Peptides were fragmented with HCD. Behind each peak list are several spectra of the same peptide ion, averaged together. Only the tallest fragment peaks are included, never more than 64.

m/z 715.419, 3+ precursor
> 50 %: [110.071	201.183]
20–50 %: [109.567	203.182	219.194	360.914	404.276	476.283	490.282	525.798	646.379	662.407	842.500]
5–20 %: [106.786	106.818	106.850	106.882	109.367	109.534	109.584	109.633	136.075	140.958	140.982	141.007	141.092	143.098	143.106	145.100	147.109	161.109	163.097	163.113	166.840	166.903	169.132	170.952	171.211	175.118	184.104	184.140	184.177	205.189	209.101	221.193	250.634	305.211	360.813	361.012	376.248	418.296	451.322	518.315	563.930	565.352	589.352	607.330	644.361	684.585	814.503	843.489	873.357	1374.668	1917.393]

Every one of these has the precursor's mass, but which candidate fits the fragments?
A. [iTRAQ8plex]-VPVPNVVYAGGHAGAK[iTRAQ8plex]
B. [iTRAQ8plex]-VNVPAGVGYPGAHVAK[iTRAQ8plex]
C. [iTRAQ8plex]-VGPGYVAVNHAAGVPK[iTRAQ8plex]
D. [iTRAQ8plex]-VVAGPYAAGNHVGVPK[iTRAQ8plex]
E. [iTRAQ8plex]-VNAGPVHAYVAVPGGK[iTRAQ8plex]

Answer: E ([iTRAQ8plex]-VNAGPVHAYVAVPGGK[iTRAQ8plex]). Matched b and y fragment ions: 2 for A, 4 for B, 3 for C, 2 for D and 11 for E.

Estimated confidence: 0.99
Assigned peaks: imm(H) (110.071), imm(Y) (136.075), intact tag (305.211), b1+ (404.276), y1+ (451.322), b7++ (490.282), b2+ (518.315), b8++ (525.798), y3+ (565.352), b3+ (589.352), b9++ (607.330), b4+ (646.379), y4+ (662.407), a6+ (814.503), b6+ (842.500), b6+ isotope (843.489)